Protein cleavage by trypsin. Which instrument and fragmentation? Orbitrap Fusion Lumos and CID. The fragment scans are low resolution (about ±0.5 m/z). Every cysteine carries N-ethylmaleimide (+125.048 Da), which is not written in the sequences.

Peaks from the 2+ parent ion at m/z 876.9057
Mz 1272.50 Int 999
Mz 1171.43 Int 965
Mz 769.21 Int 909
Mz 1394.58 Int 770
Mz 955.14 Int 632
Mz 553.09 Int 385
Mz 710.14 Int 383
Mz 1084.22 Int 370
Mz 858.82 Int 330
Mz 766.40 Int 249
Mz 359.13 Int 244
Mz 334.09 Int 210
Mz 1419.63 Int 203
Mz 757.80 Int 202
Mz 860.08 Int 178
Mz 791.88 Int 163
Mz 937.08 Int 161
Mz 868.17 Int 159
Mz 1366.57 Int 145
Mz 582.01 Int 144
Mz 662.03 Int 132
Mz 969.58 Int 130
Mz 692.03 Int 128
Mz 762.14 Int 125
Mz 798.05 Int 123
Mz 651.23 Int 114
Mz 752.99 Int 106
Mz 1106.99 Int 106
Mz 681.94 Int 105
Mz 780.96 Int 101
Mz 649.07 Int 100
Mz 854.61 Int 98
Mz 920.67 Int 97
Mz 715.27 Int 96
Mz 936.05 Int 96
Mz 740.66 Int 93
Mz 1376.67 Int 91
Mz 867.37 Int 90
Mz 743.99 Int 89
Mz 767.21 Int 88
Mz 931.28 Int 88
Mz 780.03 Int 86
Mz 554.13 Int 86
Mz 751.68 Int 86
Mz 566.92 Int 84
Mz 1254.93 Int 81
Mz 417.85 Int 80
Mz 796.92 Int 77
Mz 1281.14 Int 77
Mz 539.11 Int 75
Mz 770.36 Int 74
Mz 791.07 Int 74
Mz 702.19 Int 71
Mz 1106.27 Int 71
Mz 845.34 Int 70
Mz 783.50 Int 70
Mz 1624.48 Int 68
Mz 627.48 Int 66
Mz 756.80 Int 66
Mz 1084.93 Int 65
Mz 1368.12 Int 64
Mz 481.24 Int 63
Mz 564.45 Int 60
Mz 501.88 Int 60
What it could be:
* GYLFTSESVSEGHPDK (99%)
Modifications: none | Elemental formula: C77H113N19O28 | Mass error: -1.9 ppm | Bonds covered: 9 of 15 | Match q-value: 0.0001 | Observed mass: 1751.797 Da
Fragment annotation:
y12+	1272.50
y11+	1171.43
y7+	769.21
b13+	1394.58
y9+	955.14
y5+	553.09
y13++	710.14
y10+	1084.22
y3+	359.13
b3+	334.09
y13+	1419.63
y14-H2O++	757.80
b5+	582.01
b7+	798.05
b6-H2O+	651.23
y6+	681.94
b7-H2O+	780.03
b4+	481.24